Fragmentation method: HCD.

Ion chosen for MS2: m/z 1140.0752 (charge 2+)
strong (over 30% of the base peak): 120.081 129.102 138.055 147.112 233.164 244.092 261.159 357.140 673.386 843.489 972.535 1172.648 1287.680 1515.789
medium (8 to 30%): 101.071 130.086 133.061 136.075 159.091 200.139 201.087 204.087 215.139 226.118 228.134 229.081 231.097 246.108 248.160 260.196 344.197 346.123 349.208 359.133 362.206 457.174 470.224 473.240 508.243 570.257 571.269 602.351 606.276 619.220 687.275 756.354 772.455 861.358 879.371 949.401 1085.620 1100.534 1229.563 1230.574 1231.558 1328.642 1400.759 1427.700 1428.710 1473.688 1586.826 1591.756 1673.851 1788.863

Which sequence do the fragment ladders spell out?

The 2+ precursor ion, m/z 1140.0752, has neutral mass 2278.136 Da.

In the y series, reading runs from the C-terminus and begins at water plus a proton (19.018):
y1 147.112: +128.094 = K
y2 260.196: +113.084 = L/I
y? 602.351: +342.155 = an open gap
y? 673.386: +71.035 = A
y? 772.455: +99.069 = V
y? 843.489: +71.034 = A
y? 972.535: +129.046 = E
y? 1085.620: +113.085 = L/I
y? 1172.648: +87.028 = S
y? 1287.680: +115.032 = D
y? 1400.759: +113.079 = L/I
y? 1515.789: +115.030 = D
y? 1586.826: +71.037 = A
y? 1673.851: +87.025 = S
Last y -> MH+ (whole peptide): 605.29 = an open gap

b series, N-terminal end first, starting from the mass of a proton (1.007):
b2 261.159: +260.152 = a gap, perhaps F + L/I
b3 362.206: +101.047 = T
b5 606.276: +244.070 = a gap, perhaps D + E, or M(+15.99) + P
b? 879.371: +273.095 = a gap, perhaps C(+57.02) + L/I, or S + W

Reading, N- to C-terminus: [gap 260.152]T[gap 244.070]SADLDSLEAVA[gap 342.155]LK (unresolved stretches are given as masses). Mass does not tell L from I, so L stands for either.

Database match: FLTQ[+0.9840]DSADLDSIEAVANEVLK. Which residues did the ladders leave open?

260.152 Da is FL, whose residues add up to 260.152.
244.070 Da is Q[+0.9840]D, whose residues add up to 244.070.
342.155 Da is NEV, whose residues add up to 342.154.
Total: 2278.122 Da calculated, 2278.136 Da from the precursor.

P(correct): 0.85
Ions assigned:
| m/z | ion |
|---|---|
| 673.386 | y6 |
| 261.159 | b2 |
| 120.081 | imm F |
| 244.092 | int. NE |
| 129.102 | y1-H2O |
| 972.535 | y9 |
| 843.489 | y8 |
| 1287.680 | y12 |
| 1172.648 | y11 |
| 1515.789 | y14 |
| 233.164 | a2 |
| 147.112 | y1 |
| 772.455 | y7 |
| 879.371 | b8 |
| 260.196 | y2 |
| 346.123 | int. TQ[+0.9840]D |
| 1400.759 | y13 |
| 602.351 | y5 |
| 231.097 | int. TQ[+0.9840] |
| 362.206 | b3 |
| 1586.826 | y15 |
| 1085.620 | y10 |
| 1673.851 | y16 |
| 473.240 | b4-H2O |
| 130.086 | y1-NH3 |
| 344.197 | b3-H2O |
| 215.139 | int. LT |
| 861.358 | b8-H2O |
| 201.087 | int. EA |
| 606.276 | b5 |